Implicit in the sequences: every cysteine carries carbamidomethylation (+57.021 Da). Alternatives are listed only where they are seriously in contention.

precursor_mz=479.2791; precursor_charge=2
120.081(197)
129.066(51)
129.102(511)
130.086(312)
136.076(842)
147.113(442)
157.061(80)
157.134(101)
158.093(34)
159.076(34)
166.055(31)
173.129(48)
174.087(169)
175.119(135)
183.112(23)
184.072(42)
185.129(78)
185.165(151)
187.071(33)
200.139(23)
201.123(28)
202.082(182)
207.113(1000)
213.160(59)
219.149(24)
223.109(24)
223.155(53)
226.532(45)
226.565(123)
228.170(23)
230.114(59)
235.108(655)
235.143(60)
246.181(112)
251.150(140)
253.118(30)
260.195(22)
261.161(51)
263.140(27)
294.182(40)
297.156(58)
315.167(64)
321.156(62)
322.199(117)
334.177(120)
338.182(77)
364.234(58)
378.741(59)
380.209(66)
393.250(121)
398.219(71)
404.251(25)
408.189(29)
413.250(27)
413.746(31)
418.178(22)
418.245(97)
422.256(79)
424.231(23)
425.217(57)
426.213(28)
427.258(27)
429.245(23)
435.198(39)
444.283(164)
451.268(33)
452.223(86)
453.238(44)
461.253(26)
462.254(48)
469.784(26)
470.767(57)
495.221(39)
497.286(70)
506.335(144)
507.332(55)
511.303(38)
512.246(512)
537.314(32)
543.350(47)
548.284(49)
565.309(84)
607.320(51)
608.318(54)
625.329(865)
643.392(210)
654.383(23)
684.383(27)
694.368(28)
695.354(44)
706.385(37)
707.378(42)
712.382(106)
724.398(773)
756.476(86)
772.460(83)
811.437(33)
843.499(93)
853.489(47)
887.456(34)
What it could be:
1. NSLHLFVK (prob. 99%)
Mods: none; Elemental formula: C45H72N12O11; Calculated monoisotopic mass: 956.5444 Da; Precursor error: -0.7 ppm; Explained intensity: 34%; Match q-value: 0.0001; From protein: Cell division protein FtsA (Ferpe_0379, H9UAH6); Location: 127-134; Order taken from the database: none
Ion assignments: 120.081 (immonium F); 129.102 (y1-18); 130.086 (y1-17); 147.113 (y1); 174.087 (a2); 184.072 (b2-18); 202.082 (b2); 228.170 (y2-18); 246.181 (y2); 297.156 (b3-18); 315.167 (b3); 322.199 (y5^2); 364.234 (int. LHL); 378.741 (y6^2); 393.250 (y3); 398.219 (int. HLF); 413.250 (y7-18^2); 413.746 (y7-17^2); 422.256 (y7^2); 424.231 (a4); 435.198 (b4-17); 451.268 (int. SLHL); 452.223 (b4); 470.767 (precursor-17^2); 497.286 (int. HLFV); 506.335 (y4); 511.303 (int. LHLF); 537.314 (a5); 548.284 (b5-17); 565.309 (b5); 643.392 (y5); 684.383 (a6); 694.368 (b6-18); 695.354 (b6-17); 712.382 (b6); 756.476 (y6); 811.437 (b7); 843.499 (y7)
Likely interfering peptide: AYVLSSYR/2 at m/z 479.75, with 175.119 (y1); 235.108 (b2); 334.177 (b3); 338.182 (y2); 425.217 (y3); 512.246 (y4); 625.329 (y5); 724.398 (y6); 887.456 (y7)

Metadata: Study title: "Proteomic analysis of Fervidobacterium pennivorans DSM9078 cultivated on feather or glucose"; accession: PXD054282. Species: Fervidobacterium pennivorans DSM 9078. Peptides were generated by digestion with trypsin. Mass spectrometer: Orbitrap Exploris 480.